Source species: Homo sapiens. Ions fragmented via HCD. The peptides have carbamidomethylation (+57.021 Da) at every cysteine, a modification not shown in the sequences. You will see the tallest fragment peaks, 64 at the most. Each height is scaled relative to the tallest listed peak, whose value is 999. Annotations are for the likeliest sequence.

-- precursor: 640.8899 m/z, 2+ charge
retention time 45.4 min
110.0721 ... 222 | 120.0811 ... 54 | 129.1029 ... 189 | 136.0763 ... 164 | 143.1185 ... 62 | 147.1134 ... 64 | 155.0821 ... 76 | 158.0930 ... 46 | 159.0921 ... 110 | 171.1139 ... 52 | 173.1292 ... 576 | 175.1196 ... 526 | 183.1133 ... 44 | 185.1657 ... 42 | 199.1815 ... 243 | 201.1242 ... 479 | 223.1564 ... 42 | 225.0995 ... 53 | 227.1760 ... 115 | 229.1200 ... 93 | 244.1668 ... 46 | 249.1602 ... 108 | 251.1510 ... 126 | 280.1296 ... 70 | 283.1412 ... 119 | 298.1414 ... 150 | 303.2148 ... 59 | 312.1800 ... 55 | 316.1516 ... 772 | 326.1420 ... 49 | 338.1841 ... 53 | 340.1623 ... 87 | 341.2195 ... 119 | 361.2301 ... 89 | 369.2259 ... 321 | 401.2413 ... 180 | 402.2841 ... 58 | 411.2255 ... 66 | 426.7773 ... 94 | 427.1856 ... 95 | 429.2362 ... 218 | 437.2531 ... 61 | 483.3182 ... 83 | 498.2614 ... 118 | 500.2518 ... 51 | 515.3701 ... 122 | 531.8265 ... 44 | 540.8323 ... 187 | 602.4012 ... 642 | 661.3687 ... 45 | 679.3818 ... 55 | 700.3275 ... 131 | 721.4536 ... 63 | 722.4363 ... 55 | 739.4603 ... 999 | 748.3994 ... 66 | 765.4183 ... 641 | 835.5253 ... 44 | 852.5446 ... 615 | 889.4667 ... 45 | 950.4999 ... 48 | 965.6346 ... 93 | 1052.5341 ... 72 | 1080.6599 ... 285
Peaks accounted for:
175.12: y1
303.21: y2
402.28: y3
515.37: y4
602.40: y5
739.46: y6
852.54: y7
426.78: y7++
965.63: y8
483.32: y8++
1080.66: y9
540.83: y9++
201.12: b2
316.15: b3
429.24: b4
679.38: b6
158.09: y1-NH3
721.45: y6-H2O
722.44: y6-NH3
361.23: y6-H2O++
835.53: y7-NH3
531.83: y9-H2O++
183.11: b2-H2O
298.14: b3-H2O
411.23: b4-H2O
661.37: b6-H2O
748.40: b7-H2O
173.13: a2
401.24: a4
199.18: internal IL-CO
223.16: internal LH-CO
225.10: internal HS
227.18: internal IL
229.12: internal ID
251.15: internal LH
338.18: internal LHS
437.25: internal HSIV
110.07: immonium H
Proposed peptides:
  SIDILHSIVKR 0.99
Elemental formula: C57H101N17O16; Calculated mass: 1279.7612 Da; Error: +3.1 ppm; Explained intensity: 72%; Cleavages seen: 9 of 10; Protein match: 26S proteasome non-ATPase regulatory subunit 11 (PSMD11, O00231); Organism: Homo sapiens; Neutral mass: 1279.765 Da; Order not fixed by the main ion series: S1-I2